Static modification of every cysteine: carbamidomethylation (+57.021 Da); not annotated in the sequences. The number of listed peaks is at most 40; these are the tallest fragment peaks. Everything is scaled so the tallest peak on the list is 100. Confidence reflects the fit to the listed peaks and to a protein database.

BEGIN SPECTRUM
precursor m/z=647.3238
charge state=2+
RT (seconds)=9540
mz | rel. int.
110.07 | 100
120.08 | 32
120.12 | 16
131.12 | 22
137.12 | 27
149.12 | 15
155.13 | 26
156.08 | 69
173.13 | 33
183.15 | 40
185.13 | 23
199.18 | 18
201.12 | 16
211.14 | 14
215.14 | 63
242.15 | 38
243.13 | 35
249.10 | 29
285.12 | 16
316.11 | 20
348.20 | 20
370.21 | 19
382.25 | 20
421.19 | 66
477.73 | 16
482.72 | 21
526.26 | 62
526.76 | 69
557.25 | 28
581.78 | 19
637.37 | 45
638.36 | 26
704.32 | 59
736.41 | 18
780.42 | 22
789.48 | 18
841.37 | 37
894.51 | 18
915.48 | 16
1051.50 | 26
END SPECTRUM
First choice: LEPLHFLQCH (high)
Mods: only the fixed ones | Molecular formula: C59H88N16O15S | Error: -0.4 ppm | Explained intensity: 65% | Cleavages seen: 7 of 9 | Order not fixed by the main ion series: L1-E2, L7-Q8
Fragment annotation: 110.07: Imm-H, 120.08: Imm-F, 156.08: y1, 183.15: internal-PL-CO, 211.14: internal-PL, 215.14: a2, 242.15: internal-LQ, 243.13: b2, 316.11: y2, 348.20: internal-PLH, 421.19: y6 2+, 477.73: y7 2+, 526.26: y8 2+, 526.76: y8 2+ isotope, 557.25: y4, 581.78: y9-H2O 2+, 704.32: y5, 736.41: internal-PLHFLQ, 841.37: y6, 1051.50: y8

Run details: Biological source: Homo sapiens. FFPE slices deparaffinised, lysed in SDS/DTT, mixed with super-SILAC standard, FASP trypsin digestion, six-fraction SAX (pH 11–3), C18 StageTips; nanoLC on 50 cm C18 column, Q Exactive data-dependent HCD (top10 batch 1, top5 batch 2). Conditions of this sample: material: formalin-fixed paraffin-embedded tumor tissue; clinical group: diffuse large B-cell lymphoma; mixed: patient tumor and super-SILAC cell line standard; extract: tryptic peptides, strong anion exchange fractionation. Peptides were fragmented with HCD.